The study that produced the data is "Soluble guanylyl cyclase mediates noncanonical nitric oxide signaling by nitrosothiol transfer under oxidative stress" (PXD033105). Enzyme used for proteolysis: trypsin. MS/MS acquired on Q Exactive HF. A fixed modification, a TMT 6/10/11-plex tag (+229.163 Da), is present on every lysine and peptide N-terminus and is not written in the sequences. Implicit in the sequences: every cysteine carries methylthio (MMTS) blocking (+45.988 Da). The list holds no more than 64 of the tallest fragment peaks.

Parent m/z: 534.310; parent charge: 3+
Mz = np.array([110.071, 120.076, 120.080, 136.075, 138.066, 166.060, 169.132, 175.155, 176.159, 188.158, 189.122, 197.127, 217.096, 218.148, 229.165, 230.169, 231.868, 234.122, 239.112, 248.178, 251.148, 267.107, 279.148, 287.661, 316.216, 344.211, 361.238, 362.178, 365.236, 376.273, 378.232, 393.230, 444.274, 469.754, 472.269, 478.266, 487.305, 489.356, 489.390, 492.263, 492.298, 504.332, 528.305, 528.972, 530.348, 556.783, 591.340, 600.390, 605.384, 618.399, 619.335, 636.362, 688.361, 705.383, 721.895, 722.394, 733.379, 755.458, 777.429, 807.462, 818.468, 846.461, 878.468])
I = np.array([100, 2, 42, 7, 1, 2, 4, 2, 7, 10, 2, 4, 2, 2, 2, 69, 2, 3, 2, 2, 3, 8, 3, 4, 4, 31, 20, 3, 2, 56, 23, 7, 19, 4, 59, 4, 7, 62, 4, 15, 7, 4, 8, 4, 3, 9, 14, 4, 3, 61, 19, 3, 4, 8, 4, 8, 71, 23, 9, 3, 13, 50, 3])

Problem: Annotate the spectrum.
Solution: 376.273 [y1] | 489.356 [y2] | 618.399 [y3] | 755.458 [y4] | 378.232 [y4 2+] | 344.211 [b1] | 472.269 [b2] | 619.335 [b3] | 733.379 [b4] | 846.461 [b5] | 492.263 [b6 2+] | 556.783 [b7 2+] | 600.390 [y3-H2O] | 316.216 [a1] | 444.274 [a2] | 591.340 [a3] | 705.383 [a4] | 818.468 [a5] | 528.305 [prec-H2O 3+] | 239.112 [int(HE-CO)] | 251.148 [int(LH)] | 267.107 [int(HE)] | 110.071 [H immonium] | 120.080 [F immonium] | 230.169 [whole tag]

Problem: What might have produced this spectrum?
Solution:
- NQFNLHELK 99%